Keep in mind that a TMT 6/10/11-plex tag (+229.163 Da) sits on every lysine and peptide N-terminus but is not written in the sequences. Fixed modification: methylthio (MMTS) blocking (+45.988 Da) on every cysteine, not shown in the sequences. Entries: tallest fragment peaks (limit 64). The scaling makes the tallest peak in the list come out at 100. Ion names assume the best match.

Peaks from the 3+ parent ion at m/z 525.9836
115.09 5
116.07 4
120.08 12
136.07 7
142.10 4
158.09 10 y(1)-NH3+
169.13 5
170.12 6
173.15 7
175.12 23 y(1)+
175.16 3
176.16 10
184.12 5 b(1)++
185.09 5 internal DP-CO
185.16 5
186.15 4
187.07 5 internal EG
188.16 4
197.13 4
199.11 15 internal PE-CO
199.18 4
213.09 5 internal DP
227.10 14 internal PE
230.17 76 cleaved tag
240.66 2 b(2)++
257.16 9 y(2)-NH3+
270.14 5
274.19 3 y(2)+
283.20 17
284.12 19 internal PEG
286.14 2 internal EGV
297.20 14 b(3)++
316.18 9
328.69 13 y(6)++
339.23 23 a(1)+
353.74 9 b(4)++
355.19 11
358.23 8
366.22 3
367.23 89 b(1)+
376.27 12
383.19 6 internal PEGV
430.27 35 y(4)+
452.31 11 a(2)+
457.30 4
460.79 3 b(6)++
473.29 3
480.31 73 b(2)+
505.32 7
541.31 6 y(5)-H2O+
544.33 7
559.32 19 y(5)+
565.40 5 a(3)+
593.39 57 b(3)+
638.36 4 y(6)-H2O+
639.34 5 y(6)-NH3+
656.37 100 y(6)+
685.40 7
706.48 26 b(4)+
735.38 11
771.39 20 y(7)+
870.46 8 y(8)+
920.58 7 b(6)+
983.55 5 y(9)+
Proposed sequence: HLLLVDPEGVVR
Estimated confidence: 99%
Modified residues: only the fixed ones; Chemical formula: C69[13C]4H123N18[15N]O19; Calculated monoisotopic mass: 1574.9347 Da; Intensity explained: 80%; Bond coverage: 10 of 11; Neutral mass: 1574.929 Da; Order taken from the database: G9-V10

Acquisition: Species listed for the study: Mus musculus and Rattus norvegicus. For digestion, trypsin was used. Acquisition was done on Q Exactive HF.